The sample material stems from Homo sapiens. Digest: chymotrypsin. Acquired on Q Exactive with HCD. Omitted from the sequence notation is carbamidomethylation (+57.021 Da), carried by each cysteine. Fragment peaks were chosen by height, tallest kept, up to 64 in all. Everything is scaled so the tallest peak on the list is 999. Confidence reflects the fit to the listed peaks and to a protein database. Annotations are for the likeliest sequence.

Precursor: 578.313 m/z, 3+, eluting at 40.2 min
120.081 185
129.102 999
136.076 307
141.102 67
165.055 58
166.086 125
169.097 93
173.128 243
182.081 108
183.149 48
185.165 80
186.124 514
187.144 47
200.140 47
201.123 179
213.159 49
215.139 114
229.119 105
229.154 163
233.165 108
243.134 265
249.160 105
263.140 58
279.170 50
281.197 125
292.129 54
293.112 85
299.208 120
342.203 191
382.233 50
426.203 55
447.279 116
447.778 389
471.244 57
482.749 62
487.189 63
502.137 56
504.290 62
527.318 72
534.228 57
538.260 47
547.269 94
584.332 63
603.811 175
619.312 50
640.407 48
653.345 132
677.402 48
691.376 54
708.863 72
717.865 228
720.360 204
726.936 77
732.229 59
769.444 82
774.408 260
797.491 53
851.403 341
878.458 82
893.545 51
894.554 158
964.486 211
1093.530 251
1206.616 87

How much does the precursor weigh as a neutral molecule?
Neutral mass = 3 × (m/z − 1.00728) = 1731.917 Da.

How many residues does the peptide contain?
Its length is 16 residues.

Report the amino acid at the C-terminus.
Lysine, symbol K.

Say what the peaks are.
{"504.290": "y5", "619.312": "y6", "720.360": "y7", "851.403": "y8", "426.203": "y8++", "964.486": "y9", "482.749": "y9++", "1093.530": "y10", "547.269": "y10++", "1206.616": "y11", "603.811": "y11++", "653.345": "y12++", "717.865": "y13++", "774.408": "y14++", "186.124": "b2", "299.208": "b3", "527.318": "b5", "640.407": "b6", "769.444": "b7", "129.102": "y1-H2O", "166.086": "y4-NH3++", "538.260": "y10-H2O++", "708.863": "y13-H2O++", "169.097": "b2-NH3", "281.197": "b3-H2O", "141.102": "b3-H2O++", "185.165": "int. VI-CO", "201.123": "int. EV-CO", "213.159": "int. VI", "215.139": "int. IE-CO", "229.119": "int. EV", "243.134": "int. IE", "342.203": "int. IEV", "471.244": "int. EVIE"}

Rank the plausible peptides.
GKIEVIEIMTDRGSGK
Chance of being right: 99%

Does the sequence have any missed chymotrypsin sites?
No, none.

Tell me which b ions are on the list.
b2, b3, b5, b6 and b7.